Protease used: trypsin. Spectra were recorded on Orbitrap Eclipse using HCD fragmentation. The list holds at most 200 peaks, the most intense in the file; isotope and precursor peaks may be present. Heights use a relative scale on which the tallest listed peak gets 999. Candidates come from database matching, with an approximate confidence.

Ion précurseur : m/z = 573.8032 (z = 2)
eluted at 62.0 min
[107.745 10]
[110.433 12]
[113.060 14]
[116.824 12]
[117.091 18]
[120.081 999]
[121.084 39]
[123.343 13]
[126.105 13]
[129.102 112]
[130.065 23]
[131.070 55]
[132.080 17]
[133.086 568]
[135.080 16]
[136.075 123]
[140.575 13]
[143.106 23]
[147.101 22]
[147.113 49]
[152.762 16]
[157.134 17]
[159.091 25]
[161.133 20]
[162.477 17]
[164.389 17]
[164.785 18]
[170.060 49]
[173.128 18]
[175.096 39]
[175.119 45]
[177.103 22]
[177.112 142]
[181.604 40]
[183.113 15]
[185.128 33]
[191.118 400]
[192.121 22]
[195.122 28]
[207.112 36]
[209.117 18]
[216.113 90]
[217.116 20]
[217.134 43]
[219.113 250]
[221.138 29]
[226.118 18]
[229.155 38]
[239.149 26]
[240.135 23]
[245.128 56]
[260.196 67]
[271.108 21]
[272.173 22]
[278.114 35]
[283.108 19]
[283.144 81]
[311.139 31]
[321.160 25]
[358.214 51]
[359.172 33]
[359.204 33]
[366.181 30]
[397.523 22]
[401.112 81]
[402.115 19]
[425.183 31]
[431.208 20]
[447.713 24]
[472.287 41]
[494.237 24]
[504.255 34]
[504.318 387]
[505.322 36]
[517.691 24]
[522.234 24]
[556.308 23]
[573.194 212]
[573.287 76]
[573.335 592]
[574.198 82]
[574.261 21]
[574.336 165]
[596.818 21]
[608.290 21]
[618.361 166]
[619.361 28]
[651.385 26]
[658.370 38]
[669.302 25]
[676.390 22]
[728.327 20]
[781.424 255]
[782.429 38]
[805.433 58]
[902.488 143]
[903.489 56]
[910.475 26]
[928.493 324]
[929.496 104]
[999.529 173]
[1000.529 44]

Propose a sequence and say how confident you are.
FAFYNPFLK (prob. 99%)

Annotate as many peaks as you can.
y1	147.11
y2	260.20
y4	504.32
y5	618.36
y6	781.42
y7	928.49
y8	999.53
b2	219.11
b3	366.18
y1-H2O	129.10
a2	191.12
internal-PF-CO	217.13
internal-PF	245.13
internal-YN	278.11
internal-FY-CO	283.14
internal-FY	311.14
internal-PFL	358.21
internal-NPF	359.17
internal-FYN	425.18
internal-FYNP	522.23
immonium F	120.08
immonium Y	136.08
immonium F isotope	121.08
a2 isotope	192.12
y4 isotope	505.32
y5 isotope	619.36
y6 isotope	782.43
y7 isotope	929.50
y8 isotope	1000.53